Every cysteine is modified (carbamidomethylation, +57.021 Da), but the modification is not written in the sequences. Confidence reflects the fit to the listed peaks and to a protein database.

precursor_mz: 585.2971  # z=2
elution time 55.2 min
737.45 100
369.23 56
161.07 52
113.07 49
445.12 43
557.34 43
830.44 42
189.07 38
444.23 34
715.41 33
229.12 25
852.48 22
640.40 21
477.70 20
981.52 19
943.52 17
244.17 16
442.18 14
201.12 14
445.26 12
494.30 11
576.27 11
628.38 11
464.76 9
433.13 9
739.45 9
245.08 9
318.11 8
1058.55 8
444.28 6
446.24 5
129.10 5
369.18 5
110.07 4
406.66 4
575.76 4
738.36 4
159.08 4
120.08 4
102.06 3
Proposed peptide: GMEDPPVSLPK [confident]
PTMs: none
Formula: C51H84N12O17S
Precursor error: -0.1 ppm
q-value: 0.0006
Measured neutral mass: 1168.580 Da
Termini: one end was not made by the enzyme
Fragment assignments: 737.45 [y_7], 369.23 [y_7++], 161.07 [a_2], 189.07 [b_2], 852.48 [y_8], 640.40 [y_6], 981.52 [y_9], 244.17 [y_2], 201.12 [int SL], 494.30 [int PPVSL], 433.13 [b_4], 245.08 [int ED], 318.11 [b_3], 444.28 [y_4], 129.10 [y_1-H2O], 102.06 [imm. E]

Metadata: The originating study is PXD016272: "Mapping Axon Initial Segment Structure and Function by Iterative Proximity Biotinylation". The sample derives from Rattus norvegicus. Recorded for this sample: strain: Sprague-Dawley; material: primary hippocampal neurons; extract: streptavidin pull-down of biotinylated proteins. The proteins underwent trypsin digestion. Fragmentation was carried out by HCD.